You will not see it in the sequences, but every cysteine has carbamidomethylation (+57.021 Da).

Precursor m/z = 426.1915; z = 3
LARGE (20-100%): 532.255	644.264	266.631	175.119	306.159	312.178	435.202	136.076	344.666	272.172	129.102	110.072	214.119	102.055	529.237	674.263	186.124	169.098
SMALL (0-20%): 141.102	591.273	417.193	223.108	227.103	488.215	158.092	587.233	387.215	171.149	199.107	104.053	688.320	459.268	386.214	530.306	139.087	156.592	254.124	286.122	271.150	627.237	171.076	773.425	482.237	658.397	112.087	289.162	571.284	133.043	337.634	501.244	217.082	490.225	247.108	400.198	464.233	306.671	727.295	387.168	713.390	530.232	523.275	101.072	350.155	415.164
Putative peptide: NREEDTPEMR (99%)
Modified residues: none | Molecular formula: C49H81N17O21S | Bonds covered: 8 of 9 | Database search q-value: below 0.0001 | Protein match: DNA-binding protein (MXAN_7467, Q1CVK2) | Residues: 88-97 | Residues the ladder does not order: N1-R2
Assignments: y1 +R = 175.12, y2 +M = 306.16, y3 +E = 435.20, y4 +P = 532.26, y4 2+ = 266.63, b2 +NR = 271.15, b3 +E = 400.20, b4 +E = 529.24, b5 +D = 644.26, y1-NH3 = 158.09, y3-H2O = 417.19, b2-NH3 = 254.12, b5-NH3 = 627.24, b6-H2O = 727.30, a4 = 501.24, internal TP = 199.11, internal DT = 217.08, internal PE = 227.10, E immonium = 102.06, M immonium = 104.05, R-NH3 immonium = 112.09

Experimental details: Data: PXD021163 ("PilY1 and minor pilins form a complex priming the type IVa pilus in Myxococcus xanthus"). Source organism: Myxococcus xanthus DK 1622. Experimental condition: strain: DK1622 derivative. Proteolytic enzyme: trypsin. Acquisition was done on Q Exactive.